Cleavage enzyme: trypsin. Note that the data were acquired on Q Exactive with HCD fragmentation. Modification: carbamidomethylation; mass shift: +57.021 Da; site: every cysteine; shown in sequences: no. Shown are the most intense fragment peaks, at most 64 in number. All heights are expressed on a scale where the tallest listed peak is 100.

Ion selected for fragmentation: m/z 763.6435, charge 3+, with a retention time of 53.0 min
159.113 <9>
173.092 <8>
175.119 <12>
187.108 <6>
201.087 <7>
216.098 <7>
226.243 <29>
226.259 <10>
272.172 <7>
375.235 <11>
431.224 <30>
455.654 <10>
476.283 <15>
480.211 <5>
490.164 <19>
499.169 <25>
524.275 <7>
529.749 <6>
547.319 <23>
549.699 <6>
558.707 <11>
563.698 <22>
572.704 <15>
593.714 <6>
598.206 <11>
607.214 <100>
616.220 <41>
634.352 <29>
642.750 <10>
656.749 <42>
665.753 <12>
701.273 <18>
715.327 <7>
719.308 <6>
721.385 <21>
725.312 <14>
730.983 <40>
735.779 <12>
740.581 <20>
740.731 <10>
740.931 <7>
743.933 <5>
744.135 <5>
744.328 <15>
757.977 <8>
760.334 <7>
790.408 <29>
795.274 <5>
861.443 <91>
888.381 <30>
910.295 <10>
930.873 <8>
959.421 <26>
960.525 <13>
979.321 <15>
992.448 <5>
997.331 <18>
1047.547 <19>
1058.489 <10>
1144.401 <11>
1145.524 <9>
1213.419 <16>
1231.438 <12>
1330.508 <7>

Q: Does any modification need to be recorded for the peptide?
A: Yes, list oxidation on M1 and phosphorylation on S13.

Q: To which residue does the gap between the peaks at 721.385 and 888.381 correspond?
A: Taking the difference yields 166.996, in agreement with serine (S) with phosphorylation, residue mass 166.998.

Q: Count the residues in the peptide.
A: 20 residues in total.

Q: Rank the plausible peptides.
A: {"M(+15.99)HHDEEDSFSVAS(+79.97)SSATSIR": "probable, 95%"}

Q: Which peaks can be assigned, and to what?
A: 159.113 is int. SV-CO, 173.092 is int. AT, 175.119 is y1, 187.108 is int. SV, 375.235 is y3, 431.224 is y9-H3PO4++, 455.654 is b7++, 476.283 is y4, 480.211 is y9++, 490.164 is b8-H2O++, 499.169 is b8++, 524.275 is y11-H3PO4++, 529.749 is y10++, 547.319 is y5, 563.698 is b9-H2O++, 572.704 is b9++, 607.214 is b10-H2O++, 616.220 is b10++, 634.352 is y6, 656.749 is b11-H2O++, 665.753 is b11++, 701.273 is b12++, 721.385 is y7, 730.983 is precursor-H3PO4+++, 735.779 is b13-H3PO4++, 790.408 is y8-H3PO4, 795.274 is b6, 861.443 is y9-H3PO4, 888.381 is y8, 910.295 is b7, 959.421 is y9, 979.321 is b8-H2O, 997.331 is b8, 1047.547 is y11-H3PO4, 1058.489 is y10, 1144.401 is b9, 1145.524 is y11, 1213.419 is b10-H2O, 1231.438 is b10, 1330.508 is b11

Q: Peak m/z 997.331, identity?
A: That peak, m/z 997.331, is b8: the first 8 residues (MHHDEEDS), charge 1+.